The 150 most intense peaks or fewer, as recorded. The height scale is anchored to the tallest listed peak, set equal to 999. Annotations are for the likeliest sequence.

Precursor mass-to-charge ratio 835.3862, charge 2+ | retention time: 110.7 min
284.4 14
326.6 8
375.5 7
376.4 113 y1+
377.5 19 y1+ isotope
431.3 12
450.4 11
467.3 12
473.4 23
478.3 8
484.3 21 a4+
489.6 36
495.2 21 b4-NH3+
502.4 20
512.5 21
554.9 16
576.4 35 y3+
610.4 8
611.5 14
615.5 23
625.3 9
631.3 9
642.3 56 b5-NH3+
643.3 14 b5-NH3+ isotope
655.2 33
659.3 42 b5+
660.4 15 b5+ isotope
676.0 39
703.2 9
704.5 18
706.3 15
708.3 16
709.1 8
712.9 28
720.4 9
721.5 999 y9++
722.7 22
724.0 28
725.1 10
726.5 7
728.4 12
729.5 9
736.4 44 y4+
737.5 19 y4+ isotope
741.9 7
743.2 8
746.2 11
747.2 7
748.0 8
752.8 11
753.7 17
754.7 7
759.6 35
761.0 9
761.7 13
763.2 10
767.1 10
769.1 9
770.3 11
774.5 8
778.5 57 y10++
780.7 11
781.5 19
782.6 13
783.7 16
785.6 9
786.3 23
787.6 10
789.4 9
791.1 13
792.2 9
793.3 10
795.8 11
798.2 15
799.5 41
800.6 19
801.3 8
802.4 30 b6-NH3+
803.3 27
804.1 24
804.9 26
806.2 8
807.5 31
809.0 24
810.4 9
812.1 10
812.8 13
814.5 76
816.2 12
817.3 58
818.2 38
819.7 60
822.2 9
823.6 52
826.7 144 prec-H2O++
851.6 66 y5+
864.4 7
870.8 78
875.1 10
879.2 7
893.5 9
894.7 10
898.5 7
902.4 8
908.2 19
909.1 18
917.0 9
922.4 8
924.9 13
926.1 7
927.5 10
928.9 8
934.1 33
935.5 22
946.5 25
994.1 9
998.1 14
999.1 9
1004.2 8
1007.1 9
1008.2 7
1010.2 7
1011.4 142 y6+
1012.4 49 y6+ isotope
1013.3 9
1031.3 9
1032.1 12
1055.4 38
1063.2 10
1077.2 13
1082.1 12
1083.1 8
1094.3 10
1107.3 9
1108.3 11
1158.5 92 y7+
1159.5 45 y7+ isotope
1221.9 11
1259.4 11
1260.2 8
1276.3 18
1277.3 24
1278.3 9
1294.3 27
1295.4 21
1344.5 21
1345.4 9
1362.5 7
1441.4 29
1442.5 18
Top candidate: NNPWFC(cam)DC(cam)SIK(tmt)
Conf.: very strong
Alternatives: none close
Theoretical neutral mass: 1668.7591 Da; Error: -0.8 ppm; Intensity explained: 49%; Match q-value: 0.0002; From protein: Leucine-rich repeat transmembrane protein FLRT2 (Flrt2, Q8BLU0); Protein positions: 309-319; Species: Mus musculus; Measured neutral mass: 1668.758 Da; Order not shown by the fragments: P3-W4, S9-I10

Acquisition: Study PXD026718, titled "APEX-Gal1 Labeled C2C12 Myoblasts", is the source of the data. Sample from Mus musculus. Protease for the digest: trypsin. Mass spectrometer: Orbitrap Fusion. Fragmentation method: CID. Expect fragment mass errors of up to 0.5 m/z.